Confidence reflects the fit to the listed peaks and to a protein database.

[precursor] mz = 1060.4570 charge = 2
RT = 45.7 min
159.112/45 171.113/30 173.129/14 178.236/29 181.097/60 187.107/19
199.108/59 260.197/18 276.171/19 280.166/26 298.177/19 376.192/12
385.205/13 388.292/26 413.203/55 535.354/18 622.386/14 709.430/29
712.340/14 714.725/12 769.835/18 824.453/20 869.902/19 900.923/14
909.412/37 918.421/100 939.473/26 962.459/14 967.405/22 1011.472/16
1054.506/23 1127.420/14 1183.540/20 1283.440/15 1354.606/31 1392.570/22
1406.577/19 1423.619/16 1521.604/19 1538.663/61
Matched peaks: 159.112 [a2] | 171.113 [PT-CO internal] | 181.097 [PT-H2O internal] | 187.107 [b2] | 199.108 [PT internal] | 260.197 [y2] | 276.171 [FK internal] | 280.166 [VPT-H2O internal] | 298.177 [VPT internal] | 385.205 [b4] | 388.292 [y3] | 413.203 [PTVD internal] | 535.354 [y4] | 622.386 [y5] | 709.430 [y6] | 769.835 [y14-H3PO4(2+)] | 824.453 [y7] | 869.902 [y16-H3PO4(2+)] | 918.421 [y17-H3PO4(2+)] | 939.473 [y8] | 967.405 [y17(2+)] | 1011.472 [precursor-H3PO4(2+)] | 1054.506 [y9] | 1183.540 [y10] | 1354.606 [y12] | 1423.619 [y13-H3PO4] | 1521.604 [y13] | 1538.663 [y14-H3PO4]
Matches:
* SVPTVDS[Phospho]GNEDDDSSFKIK, 99%
PTMs: phosphorylation on S7 | Elemental formula: C85H135N22O39P | Theoretical neutral mass: 2118.8994 Da | Mass error: +0.0 ppm | Intensity explained: 79% | Protein: Eukaryotic translation initiation factor 5B (Eif5b, Q05D44) | Position in protein: 209-227 | Measured neutral mass: 2118.899 Da | Residues whose order the peaks leave open: S1-V2, P3-T4, V5-D6, G8-N9, I18-K19

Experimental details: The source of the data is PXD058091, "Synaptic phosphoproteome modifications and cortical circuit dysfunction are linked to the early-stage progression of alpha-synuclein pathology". Species: Mus musculus. The sample: strain: C57; material: sensorimotor cortex homogenate; treatment: monomeric alpha-synuclein (control); time: 3 months post-injection; extract: phosphopeptide enrichment (PolyMAC). The protease here was trypsin. Measured on Orbitrap Fusion Lumos (HCD).